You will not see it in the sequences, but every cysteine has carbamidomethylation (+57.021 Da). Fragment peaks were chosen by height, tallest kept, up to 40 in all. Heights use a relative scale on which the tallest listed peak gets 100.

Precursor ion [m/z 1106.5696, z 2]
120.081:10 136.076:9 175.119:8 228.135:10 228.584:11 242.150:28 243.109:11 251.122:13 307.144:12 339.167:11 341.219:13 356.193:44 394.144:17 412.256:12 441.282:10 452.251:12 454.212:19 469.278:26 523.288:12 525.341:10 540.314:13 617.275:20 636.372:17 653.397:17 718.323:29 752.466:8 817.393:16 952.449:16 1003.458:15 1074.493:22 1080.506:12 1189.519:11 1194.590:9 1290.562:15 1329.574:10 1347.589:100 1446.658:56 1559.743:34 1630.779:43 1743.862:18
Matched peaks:
* 120.08 = imm. F
* 136.08 = imm. Y
* 228.14 = int NL
* 242.15 = b2
* 243.11 = int QN
* 307.14 = y2
* 339.17 = b3-NH3
* 341.22 = int NLL
* 356.19 = b3
* 412.26 = int NLLA
* 441.28 = a4
* 452.25 = b4-NH3
* 454.21 = y3
* 469.28 = b4
* 617.28 = y4
* 636.37 = b6-NH3
* 653.40 = b6
* 718.32 = y5
* 817.39 = y6
* 1003.46 = y8
* 1074.49 = y9
* 1189.52 = y10
* 1290.56 = y11
* 1329.57 = y12-H2O
* 1347.59 = y12
* 1446.66 = y13
* 1559.74 = y14
* 1630.78 = y15
* 1743.86 = y16
Interpretation: IQNLLALVGTDAGEVTYFCK
Assignment confidence: 0.99
Chemical formula: C99H158N24O31S | Matched intensity: 83% | Bond coverage: 16 of 19 | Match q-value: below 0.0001 | From protein: Coiled-coil domain-containing protein 77 (CCDC77, Q9BR77) | Location: 146-165 | Taxon: Homo sapiens | Measured neutral mass: 2211.125 Da | Order not shown by the fragments: I1-Q2, G13-E14, C19-K20

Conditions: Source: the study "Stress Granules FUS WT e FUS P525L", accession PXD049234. This sample is of Homo sapiens origin. The sample: material: stress granule immunoprecipitate; genotype: FUS P525L; treatment: anti-GFP pull-down (GFP-G3BP1); stress: sodium arsenite 0.5 mM. Proteins were digested with trypsin. MS instrument: Orbitrap Exploris 480 | fragmentation: HCD.